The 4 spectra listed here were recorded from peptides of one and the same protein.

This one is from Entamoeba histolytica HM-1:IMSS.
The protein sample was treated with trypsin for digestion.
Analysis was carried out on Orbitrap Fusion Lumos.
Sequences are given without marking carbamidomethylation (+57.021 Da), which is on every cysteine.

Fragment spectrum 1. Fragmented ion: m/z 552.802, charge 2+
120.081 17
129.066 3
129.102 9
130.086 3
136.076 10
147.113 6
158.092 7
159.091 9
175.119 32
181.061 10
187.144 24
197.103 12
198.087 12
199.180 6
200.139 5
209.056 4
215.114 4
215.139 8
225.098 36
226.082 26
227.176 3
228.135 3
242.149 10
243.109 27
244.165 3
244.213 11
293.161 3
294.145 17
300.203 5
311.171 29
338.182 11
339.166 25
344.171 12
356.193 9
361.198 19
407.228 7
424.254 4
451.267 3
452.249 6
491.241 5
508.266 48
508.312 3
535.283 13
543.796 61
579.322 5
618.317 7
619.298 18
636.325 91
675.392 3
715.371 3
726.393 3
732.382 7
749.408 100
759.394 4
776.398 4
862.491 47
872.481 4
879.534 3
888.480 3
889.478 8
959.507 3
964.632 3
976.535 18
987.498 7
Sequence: QNILQFWR
ID confidence: 99%
Interpreted peaks: 749.408 [y5], 636.325 [y4], 543.796 [precursor-H2O 2+], 508.266 [y3], 862.491 [y6], 225.098 [b2-H2O], 175.119 [y1], 243.109 [b2], 226.082 [b2-NH3], 339.166 [b3-NH3], 361.198 [y2], 976.535 [y7], 619.298 [y4-NH3], 120.081 [Imm-F], 344.171 [y2-NH3], 338.182 [b3-H2O], 242.149 [int(LQ)], 356.193 [b3], 159.091 [Imm-W], 158.092 [y1-NH3], 732.382 [y5-NH3], 618.317 [y4-H2O], 452.249 [b4-NH3], 199.180 [int(IL-CO)], 579.322 [b5-H2O], 491.241 [y3-NH3], 200.139 [int(NI-CO)], 215.114 [a2], 451.267 [b4-H2O], 227.176 [int(IL)], 228.135 [int(NI)], 959.507 [y7-NH3], 726.393 [b6-H2O]

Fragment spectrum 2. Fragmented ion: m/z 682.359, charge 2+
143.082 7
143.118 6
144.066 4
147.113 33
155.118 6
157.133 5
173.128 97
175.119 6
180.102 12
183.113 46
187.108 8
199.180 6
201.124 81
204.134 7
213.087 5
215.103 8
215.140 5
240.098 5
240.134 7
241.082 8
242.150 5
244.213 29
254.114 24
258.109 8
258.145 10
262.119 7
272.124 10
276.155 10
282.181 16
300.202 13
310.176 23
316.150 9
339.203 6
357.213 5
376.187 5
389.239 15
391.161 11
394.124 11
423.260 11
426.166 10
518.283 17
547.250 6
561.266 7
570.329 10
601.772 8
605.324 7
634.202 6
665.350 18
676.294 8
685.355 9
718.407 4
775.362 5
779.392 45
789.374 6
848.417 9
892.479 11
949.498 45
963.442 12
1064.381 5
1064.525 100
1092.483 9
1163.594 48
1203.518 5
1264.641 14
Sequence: VTVDGINFEIEK
ID confidence: 99%
Interpreted peaks: 1064.525 [y9], 173.128 [a2], 201.124 [b2], 1163.594 [y10], 183.113 [b2-H2O], 779.392 [y6], 949.498 [y8], 147.113 [y1], 665.350 [y5], 518.283 [y4], 282.181 [b3-H2O], 389.239 [y3], 1264.641 [y11], 892.479 [y7], 391.161 [int(NFE)], 276.155 [y2], 258.145 [y2-H2O], 272.124 [int(VDG)], 316.150 [int(TVD)], 187.108 [int(VD-CO)], 215.103 [int(VD)], 262.119 [int(NF)]

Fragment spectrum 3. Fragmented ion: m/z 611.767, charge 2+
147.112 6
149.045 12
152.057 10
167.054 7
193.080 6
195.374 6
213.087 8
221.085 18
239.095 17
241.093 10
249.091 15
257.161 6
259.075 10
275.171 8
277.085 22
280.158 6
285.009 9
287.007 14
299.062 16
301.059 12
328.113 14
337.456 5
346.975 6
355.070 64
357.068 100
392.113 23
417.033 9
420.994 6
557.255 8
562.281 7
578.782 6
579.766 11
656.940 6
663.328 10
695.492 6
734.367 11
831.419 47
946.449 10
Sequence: M[+15.9949]EDPATSAEQK
ID confidence: 99%
Interpreted peaks: 831.419 [y8], 392.113 [b3], 277.085 [b2], 249.091 [a2], 328.113 [b3-CH4SO], 579.766 [precursor-CH4SO 2+], 734.367 [y7], 946.449 [y9], 663.328 [y6], 259.075 [b2-H2O], 213.087 [b2-CH4SO], 275.171 [y2], 557.255 [int(PATSAE)], 562.281 [y5], 147.112 [y1], 257.161 [y2-H2O]

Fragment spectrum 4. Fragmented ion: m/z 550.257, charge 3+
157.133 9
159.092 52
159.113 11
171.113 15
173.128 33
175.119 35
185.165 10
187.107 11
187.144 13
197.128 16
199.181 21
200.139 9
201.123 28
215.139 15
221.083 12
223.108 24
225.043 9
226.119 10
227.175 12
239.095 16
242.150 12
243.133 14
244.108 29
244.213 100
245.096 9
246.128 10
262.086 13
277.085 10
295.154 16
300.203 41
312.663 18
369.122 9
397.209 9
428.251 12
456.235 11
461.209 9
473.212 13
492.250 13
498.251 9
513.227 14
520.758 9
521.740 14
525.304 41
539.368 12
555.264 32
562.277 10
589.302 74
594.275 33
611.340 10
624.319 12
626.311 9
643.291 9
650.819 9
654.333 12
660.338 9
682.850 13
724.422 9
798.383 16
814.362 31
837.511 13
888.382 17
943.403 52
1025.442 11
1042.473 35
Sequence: LSYGWVECVGHADR
ID confidence: 99%
Interpreted peaks: 159.092 [Imm-W], 943.403 [y8], 1042.473 [y9], 175.119 [y1], 173.128 [a2], 555.264 [y5], 814.362 [y7], 201.123 [b2], 521.740 [y9 2+], 513.227 [y9-NH3 2+], 654.333 [y6], 1025.442 [y9-NH3], 643.291 [y11 2+]

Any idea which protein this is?
glycine--tRNA ligase (EHI_073460, C4LXL0).

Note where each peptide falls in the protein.
QNILQFWR (55-62), MEDPATSAEQK (122-132), LSYGWVECVGHADR (347-360), VTVDGINFEIEK (438-449).

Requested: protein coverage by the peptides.
7% (45 of 627 residues).